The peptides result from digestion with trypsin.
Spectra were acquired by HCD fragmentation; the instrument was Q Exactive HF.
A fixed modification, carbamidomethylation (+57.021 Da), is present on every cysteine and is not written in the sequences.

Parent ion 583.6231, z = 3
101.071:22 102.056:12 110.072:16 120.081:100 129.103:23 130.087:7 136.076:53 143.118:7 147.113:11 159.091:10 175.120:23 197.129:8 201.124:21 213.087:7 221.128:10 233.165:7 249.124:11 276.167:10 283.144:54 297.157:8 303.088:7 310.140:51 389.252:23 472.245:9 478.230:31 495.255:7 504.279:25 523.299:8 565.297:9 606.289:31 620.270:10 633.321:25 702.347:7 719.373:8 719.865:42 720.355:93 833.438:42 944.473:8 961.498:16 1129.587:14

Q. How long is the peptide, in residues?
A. The peptide has 15 residues.

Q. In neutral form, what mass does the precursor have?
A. The value is 1747.847 Da, the product of (m/z − 1.00728) and 3.

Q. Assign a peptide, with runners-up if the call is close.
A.
  FYPPDPAQLSEDITR (prob. 0.99)

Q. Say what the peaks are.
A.
175.120: y1 +R
276.167: y2 +T
389.252: y3 +I
504.279: y4 +D
633.321: y5 +E
720.355: y6 +S
833.438: y7 +L
961.498: y8 +Q
1129.587: y10 +PA
565.297: y10++
719.865: y13++ +PPD
620.270: b5
702.347: y6-H2O
944.473: y8-NH3
472.245: y8-H2O++
283.144: a2
201.124: int(LS)
213.087: int(PD)
297.157: int(PAQ)
310.140: int(PPD)
478.230: int(PPDPA)
606.289: int(PPDPAQ)
101.071: imm Q
102.056: imm E
120.081: imm F
136.076: imm Y

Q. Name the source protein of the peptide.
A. Band 4.1-like protein 3 (EPB41L3, Q9Y2J2), residues 188 to 202.

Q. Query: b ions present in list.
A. b5.

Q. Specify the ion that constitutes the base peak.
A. Ion: imm F. m/z: 120.081. Corresponds to the immonium ion of phenylalanine.